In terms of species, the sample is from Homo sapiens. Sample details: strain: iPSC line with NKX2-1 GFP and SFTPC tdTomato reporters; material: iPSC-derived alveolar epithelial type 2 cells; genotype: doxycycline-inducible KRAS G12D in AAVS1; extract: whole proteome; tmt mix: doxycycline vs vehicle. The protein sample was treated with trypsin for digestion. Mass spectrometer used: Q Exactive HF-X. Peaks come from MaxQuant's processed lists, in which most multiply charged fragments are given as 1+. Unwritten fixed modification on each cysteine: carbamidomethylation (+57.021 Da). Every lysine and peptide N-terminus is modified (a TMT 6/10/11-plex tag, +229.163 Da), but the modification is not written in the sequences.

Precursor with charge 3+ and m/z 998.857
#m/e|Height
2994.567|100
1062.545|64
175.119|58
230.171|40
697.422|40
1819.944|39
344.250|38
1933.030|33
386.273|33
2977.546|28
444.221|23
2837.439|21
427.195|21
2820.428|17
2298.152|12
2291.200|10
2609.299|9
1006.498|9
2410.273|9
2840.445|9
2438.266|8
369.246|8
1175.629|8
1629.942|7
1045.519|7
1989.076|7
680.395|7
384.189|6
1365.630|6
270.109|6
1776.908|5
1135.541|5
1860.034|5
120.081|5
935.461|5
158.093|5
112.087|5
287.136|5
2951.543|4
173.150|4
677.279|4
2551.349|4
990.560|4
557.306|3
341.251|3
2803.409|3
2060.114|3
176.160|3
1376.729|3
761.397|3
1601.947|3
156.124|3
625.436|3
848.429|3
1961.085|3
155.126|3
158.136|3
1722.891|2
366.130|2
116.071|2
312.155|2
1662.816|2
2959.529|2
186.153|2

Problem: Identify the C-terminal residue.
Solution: Arginine (R).

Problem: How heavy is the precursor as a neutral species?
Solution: Taking the proton mass 1.00728 off the m/z and then multiplying by 3 gives 2993.549 Da.

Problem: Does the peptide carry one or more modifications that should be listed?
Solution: No, there is none to report.

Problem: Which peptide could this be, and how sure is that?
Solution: RPVDSYDIPKTEEASSGFLPGDR [0.99]

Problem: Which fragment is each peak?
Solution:
m/z 112.087: imm. R-NH3
m/z 120.081: imm. F
m/z 158.093: y1-NH3
m/z 175.119: y1
m/z 230.171: cleaved tag
m/z 270.109: internal PGD
m/z 312.155: internal PVD
m/z 366.130: internal DSY
m/z 386.273: b1
m/z 427.195: y4-NH3
m/z 444.221: y4
m/z 557.306: y5
m/z 677.279: internal PVDSYD
m/z 680.395: b4-NH3
m/z 697.422: b4
m/z 761.397: y7
m/z 848.429: y8
m/z 935.461: y9
m/z 1006.498: y10
m/z 1045.519: b7-NH3
m/z 1062.545: b7
m/z 1135.541: y11
m/z 1175.629: b8
m/z 1365.630: y13
m/z 1601.947: a10
m/z 1629.942: b10
m/z 1722.891: y14
m/z 1819.944: y15
m/z 1860.034: b12
m/z 1933.030: y16
m/z 1961.085: a13
m/z 1989.076: b13
m/z 2060.114: b14
m/z 2291.200: b17
m/z 2298.152: y19
m/z 2410.273: a18
m/z 2438.266: b18
m/z 2551.349: b19
m/z 2609.299: y22
m/z 2803.409: b22-NH3
m/z 2994.567: prec

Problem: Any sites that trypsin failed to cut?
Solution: 1 in total, after K10.

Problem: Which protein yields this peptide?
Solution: LIM domain only protein 7 (LMO7, Q8WWI1), residues 1396 to 1418.

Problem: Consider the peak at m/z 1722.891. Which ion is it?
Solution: m/z 1722.891 is y14: the last 14 residues (KTEEASSGFLPGDR), charge 1+.